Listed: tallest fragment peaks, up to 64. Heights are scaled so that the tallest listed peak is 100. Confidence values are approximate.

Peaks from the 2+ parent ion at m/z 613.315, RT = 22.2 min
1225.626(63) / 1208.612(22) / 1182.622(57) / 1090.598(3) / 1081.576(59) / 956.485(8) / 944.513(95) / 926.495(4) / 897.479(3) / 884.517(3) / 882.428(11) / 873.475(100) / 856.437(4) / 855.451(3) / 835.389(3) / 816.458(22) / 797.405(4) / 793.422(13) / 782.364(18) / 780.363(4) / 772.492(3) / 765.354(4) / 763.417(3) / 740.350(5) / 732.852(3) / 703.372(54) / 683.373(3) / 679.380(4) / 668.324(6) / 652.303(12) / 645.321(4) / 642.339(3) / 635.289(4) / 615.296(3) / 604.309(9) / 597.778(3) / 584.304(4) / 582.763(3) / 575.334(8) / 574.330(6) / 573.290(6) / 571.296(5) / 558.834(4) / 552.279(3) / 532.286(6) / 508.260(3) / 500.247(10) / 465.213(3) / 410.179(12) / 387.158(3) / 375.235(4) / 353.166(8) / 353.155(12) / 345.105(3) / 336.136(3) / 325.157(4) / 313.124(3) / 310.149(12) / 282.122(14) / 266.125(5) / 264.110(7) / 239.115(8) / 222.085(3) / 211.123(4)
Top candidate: (carb)-THAGIEQAISR - 85% or something else - 15%
PTMs: carbamylation on the N-terminus
Chemical formula: C50H84N18O18
Bonds covered: 8 of 10
Source protein: Isocitrate lyase (aceA, P0A9G6)
Position in protein: 265-275
Observed mass: 1224.615 Da
Peak annotations: 873.475: y8; 944.513: y9; 1225.626: parent; 1081.576: y10; 703.372: y6; 816.458: y7; 282.122: b2; 652.303: b6; 410.179: b4; 353.155: b3; 604.309: parent-H2O^2; 264.110: b2-H2O; 532.286: y10-H2O^2; 574.330: y5; 266.125: HAG internal; 375.235: y3; 780.363: b7; 926.495: y9-H2O; 325.157: a3

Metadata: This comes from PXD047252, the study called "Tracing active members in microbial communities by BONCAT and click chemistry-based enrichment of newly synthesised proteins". The study's record names Saccharomyces cerevisiae and Escherichia coli str. K-12 substr. W3110. The sample: extract: newly synthesised protein eluate (amino acid-blocked streptavidin beads). The protease here was trypsin. Acquisition was done on Bruker Daltonics timsTOF series.